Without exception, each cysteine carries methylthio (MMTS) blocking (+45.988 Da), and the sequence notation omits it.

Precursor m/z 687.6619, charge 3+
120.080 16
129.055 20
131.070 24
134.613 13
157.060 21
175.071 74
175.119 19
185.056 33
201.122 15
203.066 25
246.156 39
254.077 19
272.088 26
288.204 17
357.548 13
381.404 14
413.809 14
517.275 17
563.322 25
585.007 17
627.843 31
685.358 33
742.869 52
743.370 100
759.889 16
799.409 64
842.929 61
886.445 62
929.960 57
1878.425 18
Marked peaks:
m/z 175.119: y1 +R
m/z 246.156: y2 +A
m/z 517.275: y5 +AAE
m/z 743.370: y7 +PE
m/z 563.322: y10++ +LRL
m/z 627.843: y11++ +E
m/z 685.358: y12++ +D
m/z 742.869: y13++ +D
m/z 799.409: y14++ +L
m/z 842.929: y15++ +S
m/z 886.445: y16++ +S
m/z 929.960: y17++ +S
m/z 203.066: b2 +DS
m/z 185.056: b2-H2O
m/z 272.088: b3-H2O
m/z 175.071: a2
m/z 201.122: int SL
Peptide: DSSSSLDDELRLPEAAEAR (very strong)
Calculated monoisotopic mass: 2059.9658 Da
Precursor error: -0.9 ppm
Explained intensity: 77%
Bonds covered: 12 of 18
Observed mass: 2059.964 Da
Stretches of unproven order: D1-S2, L10-L12, P13-E14, A15-E17

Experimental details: Sample source (organism): Marchantia polymorpha. Digested with trypsin. Note that the data were acquired on Orbitrap Exploris 480 with HCD fragmentation.